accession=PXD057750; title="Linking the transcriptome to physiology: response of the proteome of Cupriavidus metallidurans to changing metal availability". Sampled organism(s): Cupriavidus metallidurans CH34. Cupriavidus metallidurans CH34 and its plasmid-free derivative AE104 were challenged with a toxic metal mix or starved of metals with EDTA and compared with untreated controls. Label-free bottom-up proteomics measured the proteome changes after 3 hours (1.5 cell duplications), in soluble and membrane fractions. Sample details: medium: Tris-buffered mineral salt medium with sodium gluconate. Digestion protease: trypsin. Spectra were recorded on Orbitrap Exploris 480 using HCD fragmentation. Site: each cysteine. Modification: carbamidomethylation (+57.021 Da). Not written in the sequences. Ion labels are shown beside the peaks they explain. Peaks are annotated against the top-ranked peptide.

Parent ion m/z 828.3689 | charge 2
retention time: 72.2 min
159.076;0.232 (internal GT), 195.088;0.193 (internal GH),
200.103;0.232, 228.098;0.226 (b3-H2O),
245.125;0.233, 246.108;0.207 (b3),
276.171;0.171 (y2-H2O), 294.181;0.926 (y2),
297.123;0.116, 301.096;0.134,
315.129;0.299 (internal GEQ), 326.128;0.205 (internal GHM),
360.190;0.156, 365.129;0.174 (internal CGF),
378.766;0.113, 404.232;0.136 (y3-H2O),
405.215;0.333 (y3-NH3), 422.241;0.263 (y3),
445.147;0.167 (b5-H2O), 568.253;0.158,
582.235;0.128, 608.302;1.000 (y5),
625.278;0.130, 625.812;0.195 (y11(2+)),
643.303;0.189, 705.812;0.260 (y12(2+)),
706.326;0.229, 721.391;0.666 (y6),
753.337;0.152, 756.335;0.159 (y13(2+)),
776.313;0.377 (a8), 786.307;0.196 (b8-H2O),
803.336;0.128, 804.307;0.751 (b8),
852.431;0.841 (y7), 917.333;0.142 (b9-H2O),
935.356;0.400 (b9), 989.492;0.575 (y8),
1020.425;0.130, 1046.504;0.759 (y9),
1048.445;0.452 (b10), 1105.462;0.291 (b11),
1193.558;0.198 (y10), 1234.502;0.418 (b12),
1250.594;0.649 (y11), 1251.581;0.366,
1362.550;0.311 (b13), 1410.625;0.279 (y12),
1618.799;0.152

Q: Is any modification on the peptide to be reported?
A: Nope.

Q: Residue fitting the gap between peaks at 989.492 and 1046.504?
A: The observed gap, 57.012, agrees with the residue mass of glycine (G), 57.021.

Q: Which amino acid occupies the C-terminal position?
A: Lysine [K].

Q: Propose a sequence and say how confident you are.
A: SGTCGFGHMLGEQFK
Reliability: high

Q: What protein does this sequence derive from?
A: Extra-cytoplasmic Solute Receptor protein (bug, Q1LR19), residues 160 to 174.